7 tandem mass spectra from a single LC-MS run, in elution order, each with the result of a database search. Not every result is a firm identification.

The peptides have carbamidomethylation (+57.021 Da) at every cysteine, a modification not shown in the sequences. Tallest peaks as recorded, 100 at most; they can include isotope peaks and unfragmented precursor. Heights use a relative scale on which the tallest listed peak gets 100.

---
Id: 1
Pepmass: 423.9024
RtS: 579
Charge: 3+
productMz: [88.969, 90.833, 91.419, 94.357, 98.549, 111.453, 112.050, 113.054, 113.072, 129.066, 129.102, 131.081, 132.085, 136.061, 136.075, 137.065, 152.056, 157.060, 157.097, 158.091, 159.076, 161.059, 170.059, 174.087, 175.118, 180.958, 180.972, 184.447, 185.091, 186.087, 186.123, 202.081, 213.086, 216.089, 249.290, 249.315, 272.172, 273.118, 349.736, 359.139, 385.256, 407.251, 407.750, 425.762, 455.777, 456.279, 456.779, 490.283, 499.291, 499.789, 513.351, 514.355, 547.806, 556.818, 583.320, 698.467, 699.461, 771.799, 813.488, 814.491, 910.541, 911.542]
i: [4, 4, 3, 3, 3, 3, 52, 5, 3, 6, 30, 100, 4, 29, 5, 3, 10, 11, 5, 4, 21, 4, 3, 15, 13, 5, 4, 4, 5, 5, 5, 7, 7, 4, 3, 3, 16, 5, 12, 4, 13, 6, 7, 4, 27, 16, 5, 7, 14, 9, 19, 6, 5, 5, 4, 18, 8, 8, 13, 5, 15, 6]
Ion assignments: 175.118 y1 | 272.172 y2 | 385.256 y3 | 513.351 y4 | 698.467 y6 | 349.736 y6++ | 813.488 y7 | 407.251 y7++ | 910.541 y8 | 455.777 y8++ | 499.291 y9++ | 159.076 b2 | 273.118 b3 | 158.091 y1-NH3 | 490.283 y9-H2O++ | 547.806 y10-NH3++ | 583.320 y11-NH3++ | 131.081 a2 | 157.097 int(SP-CO) | 174.087 int(NS-CO) | 185.091 int(SP) | 186.087 int(AN) | 186.123 int(GK) | 202.081 int(NS) | 213.086 int(PD) | 132.085 a2 iso1 | 456.279 y8++ iso1 | 456.779 y8++ iso2 | 499.789 y9++ iso1 | 514.355 y4 iso1 | 814.491 y7 iso1 | 911.542 y8 iso1
Sequence: SANSPDGKKLPR
Probability correct: 99%
Theoretical neutral mass: 1268.6837 Da
Precursor error: +1.3 ppm
Protein match: Elongation factor 2 (Eef2, P58252)
Position in protein: 276-287

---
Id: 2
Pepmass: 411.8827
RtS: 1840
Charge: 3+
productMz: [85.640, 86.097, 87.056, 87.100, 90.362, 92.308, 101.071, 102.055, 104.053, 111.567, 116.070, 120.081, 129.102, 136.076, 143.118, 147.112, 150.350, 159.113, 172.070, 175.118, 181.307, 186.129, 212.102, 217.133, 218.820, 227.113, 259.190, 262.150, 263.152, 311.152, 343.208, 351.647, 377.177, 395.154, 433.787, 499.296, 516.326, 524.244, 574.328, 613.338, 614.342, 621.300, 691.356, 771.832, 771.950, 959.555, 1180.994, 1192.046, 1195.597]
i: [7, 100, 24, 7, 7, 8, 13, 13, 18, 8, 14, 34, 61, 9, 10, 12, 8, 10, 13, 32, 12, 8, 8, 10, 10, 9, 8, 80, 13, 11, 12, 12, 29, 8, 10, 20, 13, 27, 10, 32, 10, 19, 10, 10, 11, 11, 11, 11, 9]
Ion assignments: 175.118 y1 | 262.150 y2 | 377.177 y3 | 524.244 y4 | 621.300 y5 | 311.152 y5++ | 343.208 b3 | 499.296 b5 | 613.338 b6 | 227.113 b2-NH3 | 87.056 Imm-N | 120.081 Imm-F | 263.152 y2 iso1 | 614.342 b6 iso1
Sequence: SRVVGNPFDSR
Probability correct: 99%
Theoretical neutral mass: 1232.6262 Da
Precursor error: +0.1 ppm
Protein match: Aldehyde dehydrogenase, mitochondrial (Aldh2, P47738)
Position in protein: 347-357

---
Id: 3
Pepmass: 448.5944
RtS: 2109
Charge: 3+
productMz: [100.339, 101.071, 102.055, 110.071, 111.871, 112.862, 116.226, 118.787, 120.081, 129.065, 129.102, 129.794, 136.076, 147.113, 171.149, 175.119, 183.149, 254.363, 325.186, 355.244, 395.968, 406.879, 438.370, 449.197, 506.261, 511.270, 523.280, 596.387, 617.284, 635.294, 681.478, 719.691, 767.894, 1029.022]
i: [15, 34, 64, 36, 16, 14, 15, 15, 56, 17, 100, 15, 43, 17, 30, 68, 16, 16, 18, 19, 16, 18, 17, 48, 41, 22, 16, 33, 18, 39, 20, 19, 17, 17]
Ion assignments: 175.119 y1 | 506.261 y4 | 635.294 y5 | 355.244 b3 | 596.387 b5 | 617.284 y5-H2O | 171.149 a2 | 101.071 Imm-Q | 102.055 Imm-E
Sequence: VVRLQLETTER
Probability correct: 99%
Theoretical neutral mass: 1342.7569 Da
Precursor error: +3.3 ppm
Protein match: Plectin (Plec, Q9QXS1)
Position in protein: 1601-1611

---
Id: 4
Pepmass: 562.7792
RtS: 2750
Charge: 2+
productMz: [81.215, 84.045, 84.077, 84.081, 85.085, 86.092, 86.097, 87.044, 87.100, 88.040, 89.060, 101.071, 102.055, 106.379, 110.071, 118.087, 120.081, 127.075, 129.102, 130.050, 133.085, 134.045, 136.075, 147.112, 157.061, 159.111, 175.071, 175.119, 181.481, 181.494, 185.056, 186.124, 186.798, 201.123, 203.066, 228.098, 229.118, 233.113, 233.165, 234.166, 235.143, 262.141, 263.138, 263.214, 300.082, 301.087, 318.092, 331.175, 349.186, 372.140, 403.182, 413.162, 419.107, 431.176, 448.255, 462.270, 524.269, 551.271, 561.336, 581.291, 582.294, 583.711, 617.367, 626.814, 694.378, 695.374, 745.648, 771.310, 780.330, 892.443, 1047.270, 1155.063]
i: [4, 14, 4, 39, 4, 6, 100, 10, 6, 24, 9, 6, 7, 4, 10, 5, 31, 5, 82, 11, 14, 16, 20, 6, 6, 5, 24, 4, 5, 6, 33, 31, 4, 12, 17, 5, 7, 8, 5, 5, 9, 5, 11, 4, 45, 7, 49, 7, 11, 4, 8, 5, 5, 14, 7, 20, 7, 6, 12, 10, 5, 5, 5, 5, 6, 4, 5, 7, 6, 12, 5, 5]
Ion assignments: 134.045 y1 | 233.113 y2 | 524.269 y4 | 581.291 y5 | 694.378 y6 | 203.066 b2 | 318.092 b3 | 431.176 b4 | 892.443 b8 | 185.056 b2-H2O | 300.082 b3-H2O | 413.162 b4-H2O | 88.040 a1 | 175.071 a2 | 403.182 a4 | 186.124 int(GK) | 201.123 int(DI-CO) | 229.118 int(DI) | 235.143 int(YV-CO) | 263.138 int(YV) | 349.186 int(GKY) | 448.255 int(GKYV) | 462.270 int(LGKY) | 84.081 Imm-K-NH3 | 86.097 Imm-L/I | 136.075 Imm-Y | 85.085 Imm-K-NH3 iso1 | 87.100 Imm-L/I iso1 | 301.087 b3-H2O iso1 | 582.294 y5 iso1
Sequence: DSDILGKYVD
Probability correct: 99%
Theoretical neutral mass: 1123.5397 Da
Precursor error: +3.7 ppm
Protein match: 10 kDa heat shock protein, mitochondrial (Hspe1, Q64433)
Position in protein: 93-102

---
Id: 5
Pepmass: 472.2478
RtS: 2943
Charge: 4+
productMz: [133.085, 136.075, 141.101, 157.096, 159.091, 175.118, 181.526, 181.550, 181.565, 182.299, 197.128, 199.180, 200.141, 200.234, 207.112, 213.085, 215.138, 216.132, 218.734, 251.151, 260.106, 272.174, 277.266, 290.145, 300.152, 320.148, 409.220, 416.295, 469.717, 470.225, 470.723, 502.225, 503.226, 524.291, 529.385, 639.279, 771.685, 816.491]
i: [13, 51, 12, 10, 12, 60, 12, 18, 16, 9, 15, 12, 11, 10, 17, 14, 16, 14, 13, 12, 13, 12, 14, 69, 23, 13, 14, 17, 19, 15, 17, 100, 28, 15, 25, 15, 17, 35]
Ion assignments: 175.118 y1 | 290.145 y2 | 502.225 y4 | 639.279 y5 | 320.148 y5++ | 469.717 y8++ | 409.220 b7-H2O++ | 215.138 a2 | 213.085 int(PD) | 216.132 int(SK) | 251.151 int(LH) | 300.152 int(IGE) | 136.075 Imm-Y | 503.226 y4 iso1
Sequence: ELSKTYIIGELHPDDR
Probability correct: 90%
Theoretical neutral mass: 1884.9581 Da
Precursor error: +2.1 ppm
Protein match: Cytochrome b5 (Cyb5a, P56395)
Position in protein: 74-89

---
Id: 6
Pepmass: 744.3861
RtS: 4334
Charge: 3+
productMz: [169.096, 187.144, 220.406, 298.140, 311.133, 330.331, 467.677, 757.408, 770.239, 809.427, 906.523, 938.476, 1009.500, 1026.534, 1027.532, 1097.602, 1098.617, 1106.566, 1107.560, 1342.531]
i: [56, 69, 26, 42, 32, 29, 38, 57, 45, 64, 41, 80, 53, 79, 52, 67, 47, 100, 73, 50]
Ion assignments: 809.427 y6 | 938.476 y7 | 1009.500 y8 | 1106.566 y9 | 1026.534 b12 | 169.096 int(PA) | 298.140 int(PAE) | 1027.532 b12 iso1 | 1107.560 y9 iso1
Sequence: AGGTGLERGVAGVPAEFSIWTR
Probability correct: 60%

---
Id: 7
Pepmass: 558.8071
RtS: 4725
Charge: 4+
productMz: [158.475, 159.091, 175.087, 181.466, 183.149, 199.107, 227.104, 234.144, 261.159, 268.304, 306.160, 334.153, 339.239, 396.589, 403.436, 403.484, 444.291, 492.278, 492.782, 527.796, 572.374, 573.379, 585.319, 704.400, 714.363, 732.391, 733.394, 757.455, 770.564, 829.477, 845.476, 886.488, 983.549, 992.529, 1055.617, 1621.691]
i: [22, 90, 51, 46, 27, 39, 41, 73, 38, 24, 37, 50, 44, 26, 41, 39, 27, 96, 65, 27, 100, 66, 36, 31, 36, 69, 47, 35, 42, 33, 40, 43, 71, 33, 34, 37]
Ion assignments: 234.144 y2 | 572.374 y5 | 757.455 y7 | 886.488 y8 | 983.549 y9 | 492.278 y9++ | 527.796 y10++ | 585.319 b5 | 732.391 b6 | 845.476 b7 | 704.400 a6 | 199.107 int(PE-CO) | 227.104 int(PE) | 261.159 int(FI) | 306.160 int(FW-CO) | 334.153 int(FW) | 339.239 int(PLK) | 159.091 Imm-W | 492.782 y9++ iso1 | 573.379 y5 iso1 | 733.394 b6 iso1
Sequence: KEDLVFIFWAPENAPLKSK
Probability correct: 99%
Theoretical neutral mass: 2231.1990 Da
Precursor error: +0.1 ppm
Protein match: Cofilin-1 (Cfl1, P18760)
Position in protein: 96-114

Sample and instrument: The specimen is from Mus musculus. The proteins underwent trypsin digestion. The measurements were made on Q Exactive.